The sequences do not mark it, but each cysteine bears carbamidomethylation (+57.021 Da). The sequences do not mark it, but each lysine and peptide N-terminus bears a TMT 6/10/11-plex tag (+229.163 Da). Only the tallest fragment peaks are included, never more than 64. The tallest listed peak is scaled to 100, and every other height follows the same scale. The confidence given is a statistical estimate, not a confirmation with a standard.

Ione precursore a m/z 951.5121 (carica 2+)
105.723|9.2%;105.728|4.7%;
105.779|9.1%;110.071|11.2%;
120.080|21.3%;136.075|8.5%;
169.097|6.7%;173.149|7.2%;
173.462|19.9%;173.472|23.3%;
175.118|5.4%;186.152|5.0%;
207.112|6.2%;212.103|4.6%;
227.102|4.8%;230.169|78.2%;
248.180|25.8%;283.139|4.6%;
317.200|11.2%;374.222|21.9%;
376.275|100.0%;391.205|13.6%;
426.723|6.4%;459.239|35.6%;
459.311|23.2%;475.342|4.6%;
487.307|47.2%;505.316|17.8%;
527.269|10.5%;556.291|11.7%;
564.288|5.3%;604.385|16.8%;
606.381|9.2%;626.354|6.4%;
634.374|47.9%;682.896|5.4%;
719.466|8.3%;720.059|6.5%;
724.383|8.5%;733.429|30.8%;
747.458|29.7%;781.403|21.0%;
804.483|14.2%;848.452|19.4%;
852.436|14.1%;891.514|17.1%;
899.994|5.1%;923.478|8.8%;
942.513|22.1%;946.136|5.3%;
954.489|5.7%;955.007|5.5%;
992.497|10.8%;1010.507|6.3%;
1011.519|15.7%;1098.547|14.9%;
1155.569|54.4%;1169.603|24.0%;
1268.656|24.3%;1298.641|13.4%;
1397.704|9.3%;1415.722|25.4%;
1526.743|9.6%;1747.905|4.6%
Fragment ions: 376.275 (y1 +K), 505.316 (y2 +E), 604.385 (y3 +V), 733.429 (y4 +E), 848.452 (y5 +D), 1011.519 (y6 +Y), 1098.547 (y7 +S), 1155.569 (y8 +G), 1268.656 (y9 +L), 1415.722 (y10 +F), 317.200 (b1 +S), 374.222 (b2 +G), 487.307 (b3 +I), 634.374 (b4 +F), 747.458 (b5 +L), 804.483 (b6 +G), 891.514 (b7 +S), 1169.603 (b9 +YD), 1298.641 (b10 +E), 1397.704 (b11 +V), 1526.743 (b12 +E), 459.311 (a3), 606.381 (a4), 719.466 (a5), 942.513 (parent-H2O 2+), 120.080 (F immonium), 136.075 (Y immonium), 230.169 (cleaved tag)
Top candidate: SGIFLGSYDEVEK
Confidence: high, 99%
PTMs: only the fixed ones
Monoisotopic mass: 1901.0188 Da
Matched intensity: 68%
Bonds covered: 12 of 12
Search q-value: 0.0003
Protein match: Fructose-1,6-bisphosphatase (CTHT_0042460, G0SAJ0)

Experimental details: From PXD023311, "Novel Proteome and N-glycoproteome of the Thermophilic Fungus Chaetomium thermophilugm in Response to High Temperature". Origin (species): Thermochaetoides thermophila. Sample details: strain: CGMCC 3.17990; material: mycelium; medium: CCM medium; time: 3 days growth; temperature: 30, 50 and 55 °C mixed in one TMT set; fraction: 8. Protease for the digest: trypsin. Data were collected with HCD fragmentation on Q Exactive Plus.